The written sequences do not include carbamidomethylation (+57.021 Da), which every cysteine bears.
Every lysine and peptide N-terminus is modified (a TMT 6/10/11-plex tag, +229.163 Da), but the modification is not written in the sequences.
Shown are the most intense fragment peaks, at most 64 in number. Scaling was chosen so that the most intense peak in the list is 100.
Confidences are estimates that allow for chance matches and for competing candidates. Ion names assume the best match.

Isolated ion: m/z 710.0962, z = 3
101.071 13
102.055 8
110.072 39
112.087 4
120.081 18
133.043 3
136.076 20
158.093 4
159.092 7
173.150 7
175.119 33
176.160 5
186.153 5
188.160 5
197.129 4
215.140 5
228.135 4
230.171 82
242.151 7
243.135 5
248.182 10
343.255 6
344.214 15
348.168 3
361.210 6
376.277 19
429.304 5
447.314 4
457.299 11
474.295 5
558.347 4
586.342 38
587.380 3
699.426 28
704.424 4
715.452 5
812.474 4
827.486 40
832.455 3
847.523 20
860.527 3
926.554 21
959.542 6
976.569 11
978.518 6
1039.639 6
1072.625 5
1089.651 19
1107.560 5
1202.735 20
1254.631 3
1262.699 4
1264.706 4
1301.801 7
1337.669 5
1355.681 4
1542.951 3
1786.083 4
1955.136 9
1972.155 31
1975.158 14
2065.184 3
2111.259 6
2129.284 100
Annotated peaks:
175.12  y1
847.52  y5
976.57  y6
1089.65  y7
1202.74  y8
1301.80  y9
1542.95  y11
344.21  b1
457.30  b2
586.34  b3
699.43  b4
827.49  b5
926.55  b6
1039.64  b7
158.09  y1-NH3
959.54  y6-NH3
1072.63  y7-NH3
429.30  a2
558.35  a3
704.42  precursor-NH3+++
101.07  imm. Q
102.06  imm. E
112.09  imm. R-NH3
230.17  whole tag
Sequence: NLELQVLLESEKVR
Assignment confidence: 0.99
Alternatives: none found
PTMs: only the fixed ones | Calculated mass: 2127.2669 Da | Backbone bonds with an ion: 10 of 13 | Protein's organism: Homo sapiens | Residues whose order the peaks leave open: S10-V13

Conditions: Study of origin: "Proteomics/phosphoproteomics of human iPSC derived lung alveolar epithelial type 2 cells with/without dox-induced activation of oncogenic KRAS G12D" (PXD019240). The sample was prepared from Homo sapiens. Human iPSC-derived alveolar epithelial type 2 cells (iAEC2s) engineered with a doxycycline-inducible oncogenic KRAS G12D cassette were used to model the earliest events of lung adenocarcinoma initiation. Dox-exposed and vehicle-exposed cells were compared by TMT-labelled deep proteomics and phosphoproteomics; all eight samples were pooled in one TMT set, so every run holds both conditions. Sample conditions: strain: iPSC line with NKX2-1 GFP and SFTPC tdTomato reporters; material: iPSC-derived alveolar epithelial type 2 cells; genotype: doxycycline-inducible KRAS G12D in AAVS1; extract: whole proteome; tmt mix: doxycycline vs vehicle. Digest: trypsin. The instrument was Q Exactive HF-X. Fragments with a clear isotope pattern were recalculated as singly charged ions.